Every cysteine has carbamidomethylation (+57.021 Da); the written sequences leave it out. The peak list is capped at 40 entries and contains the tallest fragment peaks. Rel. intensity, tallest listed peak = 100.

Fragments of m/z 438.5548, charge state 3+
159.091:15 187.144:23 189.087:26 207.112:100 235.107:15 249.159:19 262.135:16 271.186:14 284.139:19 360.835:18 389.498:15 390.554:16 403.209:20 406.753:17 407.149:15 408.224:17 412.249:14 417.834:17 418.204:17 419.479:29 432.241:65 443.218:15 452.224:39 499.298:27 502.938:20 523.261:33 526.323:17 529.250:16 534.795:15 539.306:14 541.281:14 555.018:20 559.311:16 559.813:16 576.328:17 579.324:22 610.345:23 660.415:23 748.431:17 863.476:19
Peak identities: a2 (207.112), y6^2 (432.241), y6 (863.476), b2 (235.107)
Candidates, best first:
1) SFSEFGK(gg)LER [low]
Observed mass: 1312.643 Da

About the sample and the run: The specimen is from Homo sapiens. Experimental condition: treatment: vehicle (DMSO). enzyme=trypsin. The fragmentation method was HCD, and the measurements were made on Orbitrap Fusion Lumos.